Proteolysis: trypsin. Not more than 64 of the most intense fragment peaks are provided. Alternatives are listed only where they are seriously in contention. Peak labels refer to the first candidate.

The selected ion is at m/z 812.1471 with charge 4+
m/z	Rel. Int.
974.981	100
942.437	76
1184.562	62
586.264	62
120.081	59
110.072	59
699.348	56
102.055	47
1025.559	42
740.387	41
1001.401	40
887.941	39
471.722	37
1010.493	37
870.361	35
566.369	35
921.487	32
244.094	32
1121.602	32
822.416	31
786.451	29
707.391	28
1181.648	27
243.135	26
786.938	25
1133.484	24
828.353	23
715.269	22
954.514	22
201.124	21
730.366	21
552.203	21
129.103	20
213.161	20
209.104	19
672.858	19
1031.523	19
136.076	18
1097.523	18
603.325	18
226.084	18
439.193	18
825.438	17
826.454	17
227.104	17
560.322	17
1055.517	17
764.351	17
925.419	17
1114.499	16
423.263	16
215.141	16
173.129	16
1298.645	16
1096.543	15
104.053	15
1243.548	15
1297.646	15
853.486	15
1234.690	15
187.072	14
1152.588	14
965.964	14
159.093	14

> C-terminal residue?
Lysine, symbol K.

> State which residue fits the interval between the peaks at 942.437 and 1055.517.
The step is 113.080; leucine or isoleucine (L/I) has residue mass 113.084 and matches it.

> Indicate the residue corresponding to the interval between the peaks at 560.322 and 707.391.
The spacing comes out at 147.069. That corresponds to phenylalanine (F), residue mass 147.068.

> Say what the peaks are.
| m/z | ion |
|---|---|
| 423.263 | y3 +LYK |
| 560.322 | y4 +H |
| 707.391 | y5 +F |
| 822.416 | y6 +D |
| 921.487 | y7 +V |
| 1121.602 | y9 +SI |
| 1234.690 | y10 +I |
| 974.981 | y16++ |
| 1031.523 | y17++ +I |
| 1152.588 | y19++ +LE |
| 209.104 | b2 +HA |
| 439.193 | b4 +TE |
| 586.264 | b5 +F |
| 699.348 | b6 +L |
| 942.437 | b8 +NE |
| 471.722 | b8++ |
| 1055.517 | b9 +L |
| 1184.562 | b10 +E |
| 1297.646 | b11 +I |
| 129.103 | y1-H2O |
| 965.964 | y16-H2O++ |
| 925.419 | b8-NH3 |
| 1097.523 | b19-H2O++ |
| 173.129 | int IS-CO |
| 201.124 | int IS |
| 213.161 | int IV |
| 215.141 | int EL-CO |
| 226.084 | int NE-H2O |
| 243.135 | int EL |
| 244.094 | int NE |
| 715.269 | int PSDHDY |
| 102.055 | imm(E) |
| 110.072 | imm(H) |
| 120.081 | imm(F) |
| 136.076 | imm(Y) |
| 1298.645 | b11 isotope |

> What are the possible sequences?
#1 HATEFLNELEIPSDHDYISIVDFHLYK (99%)
Apparently also in the isolation window: DAAMVHNMMIENLSDLDYGVATIHSNNLR/4 at m/z 811.89, with b2 187.072, y5 603.325, y6 740.387, b8 870.361, y8 954.514, b9 1001.401, y9 1025.559, y11 1181.648